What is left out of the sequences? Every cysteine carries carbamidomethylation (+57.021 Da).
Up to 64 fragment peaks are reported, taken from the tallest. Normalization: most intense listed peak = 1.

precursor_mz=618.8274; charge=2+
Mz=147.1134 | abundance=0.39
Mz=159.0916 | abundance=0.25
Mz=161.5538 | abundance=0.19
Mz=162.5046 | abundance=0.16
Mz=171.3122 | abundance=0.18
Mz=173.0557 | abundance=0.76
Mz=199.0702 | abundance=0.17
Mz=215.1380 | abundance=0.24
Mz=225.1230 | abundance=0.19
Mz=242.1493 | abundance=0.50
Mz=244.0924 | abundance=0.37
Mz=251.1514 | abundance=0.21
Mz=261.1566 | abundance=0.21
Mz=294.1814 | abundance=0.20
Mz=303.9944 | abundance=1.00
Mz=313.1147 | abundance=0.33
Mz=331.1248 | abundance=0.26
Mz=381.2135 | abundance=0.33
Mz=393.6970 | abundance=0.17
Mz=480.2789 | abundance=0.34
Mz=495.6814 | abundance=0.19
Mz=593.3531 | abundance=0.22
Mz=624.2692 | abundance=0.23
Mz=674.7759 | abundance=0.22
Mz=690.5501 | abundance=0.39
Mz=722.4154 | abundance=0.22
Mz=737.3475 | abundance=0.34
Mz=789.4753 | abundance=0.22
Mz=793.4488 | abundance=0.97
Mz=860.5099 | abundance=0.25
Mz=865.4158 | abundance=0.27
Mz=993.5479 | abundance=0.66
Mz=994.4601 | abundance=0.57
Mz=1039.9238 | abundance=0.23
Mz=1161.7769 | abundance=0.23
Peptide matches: {"DGASLAELVSFK": "almost certain"}
Modifications: none | Molecular formula: C55H89N13O19 | Mass error: +0.4 ppm | Backbone bonds with an ion: 9 of 11 | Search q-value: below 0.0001 | From protein: PCI domain-containing protein 2 (PCID2, Q2TBN6) | Residues: 21-32 | Taxon: Bos taurus | Residues whose order the peaks leave open: D1-G2, E7-L8
Assigned peaks:
Mz=147.1134 | abundance=0.39 | id=y1
Mz=159.0916 | abundance=0.25 | id=?
Mz=161.5538 | abundance=0.19 | id=?
Mz=162.5046 | abundance=0.16 | id=?
Mz=171.3122 | abundance=0.18 | id=?
Mz=173.0557 | abundance=0.76 | id=b2
Mz=199.0702 | abundance=0.17 | id=?
Mz=215.1380 | abundance=0.24 | id=?
Mz=225.1230 | abundance=0.19 | id=?
Mz=242.1493 | abundance=0.50 | id=?
Mz=244.0924 | abundance=0.37 | id=b3
Mz=251.1514 | abundance=0.21 | id=?
Mz=261.1566 | abundance=0.21 | id=?
Mz=294.1814 | abundance=0.20 | id=y2
Mz=303.9944 | abundance=1.00 | id=?
Mz=313.1147 | abundance=0.33 | id=b4-H2O
Mz=331.1248 | abundance=0.26 | id=b4
Mz=381.2135 | abundance=0.33 | id=y3
Mz=393.6970 | abundance=0.17 | id=?
Mz=480.2789 | abundance=0.34 | id=y4
Mz=495.6814 | abundance=0.19 | id=?
Mz=593.3531 | abundance=0.22 | id=?
Mz=624.2692 | abundance=0.23 | id=?
Mz=674.7759 | abundance=0.22 | id=?
Mz=690.5501 | abundance=0.39 | id=?
Mz=722.4154 | abundance=0.22 | id=y6
Mz=737.3475 | abundance=0.34 | id=?
Mz=789.4753 | abundance=0.22 | id=?
Mz=793.4488 | abundance=0.97 | id=y7
Mz=860.5099 | abundance=0.25 | id=?
Mz=865.4158 | abundance=0.27 | id=?
Mz=993.5479 | abundance=0.66 | id=y9
Mz=994.4601 | abundance=0.57 | id=?
Mz=1039.9238 | abundance=0.23 | id=?
Mz=1161.7769 | abundance=0.23 | id=?

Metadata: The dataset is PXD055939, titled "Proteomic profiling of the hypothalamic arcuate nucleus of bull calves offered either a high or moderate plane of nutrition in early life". Derived from Bos taurus. Conditions of this sample: material: hypothalamic arcuate nucleus. enzyme=trypsin. Peptides were fragmented with HCD and the spectra were recorded on Q Exactive HF.